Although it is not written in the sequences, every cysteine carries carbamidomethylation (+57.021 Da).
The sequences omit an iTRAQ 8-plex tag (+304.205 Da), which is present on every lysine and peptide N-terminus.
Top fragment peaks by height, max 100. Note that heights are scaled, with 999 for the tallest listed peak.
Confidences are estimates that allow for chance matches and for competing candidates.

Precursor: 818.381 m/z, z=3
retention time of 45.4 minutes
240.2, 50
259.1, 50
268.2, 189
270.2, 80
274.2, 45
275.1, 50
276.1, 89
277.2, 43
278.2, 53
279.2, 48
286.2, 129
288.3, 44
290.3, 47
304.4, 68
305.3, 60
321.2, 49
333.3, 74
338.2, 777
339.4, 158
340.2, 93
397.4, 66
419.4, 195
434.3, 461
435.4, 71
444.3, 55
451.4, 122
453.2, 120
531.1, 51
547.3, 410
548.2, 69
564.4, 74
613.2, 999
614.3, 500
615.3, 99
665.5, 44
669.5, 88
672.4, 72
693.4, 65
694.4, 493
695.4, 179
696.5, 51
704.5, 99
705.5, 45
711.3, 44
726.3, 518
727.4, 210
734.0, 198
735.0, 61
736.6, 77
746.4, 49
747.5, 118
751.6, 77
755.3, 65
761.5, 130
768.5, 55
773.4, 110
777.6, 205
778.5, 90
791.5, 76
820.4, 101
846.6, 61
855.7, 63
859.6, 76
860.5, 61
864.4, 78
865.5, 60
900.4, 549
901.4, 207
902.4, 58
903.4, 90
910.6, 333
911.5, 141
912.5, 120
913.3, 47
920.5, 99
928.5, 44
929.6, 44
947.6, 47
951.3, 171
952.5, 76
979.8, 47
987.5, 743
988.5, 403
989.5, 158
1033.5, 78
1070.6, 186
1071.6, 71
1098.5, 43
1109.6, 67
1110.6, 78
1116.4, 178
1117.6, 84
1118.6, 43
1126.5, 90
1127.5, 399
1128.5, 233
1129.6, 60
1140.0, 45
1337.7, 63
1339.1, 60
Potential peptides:
- ELFTDCGPLESSSLCDYR - high
Molecular formula: C97[13C]7H161N26[15N]O37S2 | Calculated mass: 2452.1193 Da | Matched intensity: 63% | Bonds covered: 14 of 17 | Protein: H(+)/Cl(-) exchange transporter 3 (Clcn3, P51792) | Precursor neutral mass: 2452.121 Da
Fragment matches: 338.2: y2; 434.3: b1; 435.4: b1 isotope; 453.2: y3; 547.3: b2; 548.2: b2 isotope; 613.2: y4; 614.3: y4 isotope; 669.5: b9++; 694.4: b3; 695.4: b3 isotope; 726.3: y5; 727.4: y5 isotope; 734.0: b10++; 777.6: b11++; 864.4: b13++; 900.4: y7; 901.4: y7 isotope; 910.6: b5; 911.5: b5 isotope; 987.5: y8; 988.5: y8 isotope; 1070.6: b6; 1071.6: b6 isotope; 1109.6: b7-H2O; 1116.4: y9; 1117.6: y9 isotope; 1127.5: b7; 1128.5: b7 isotope; 1140.0: b17++; 1337.7: b9

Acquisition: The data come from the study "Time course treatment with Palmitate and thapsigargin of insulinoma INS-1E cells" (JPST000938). Species sampled: Rattus rattus. Recorded for this sample: material: INS-1E insulinoma cells; strain: INS-1E. The protein sample was treated with trypsin for digestion. Recorded with CID fragmentation (instrument: LTQ Orbitrap Velos). MS2 resolution: low (0.5 m/z tolerance).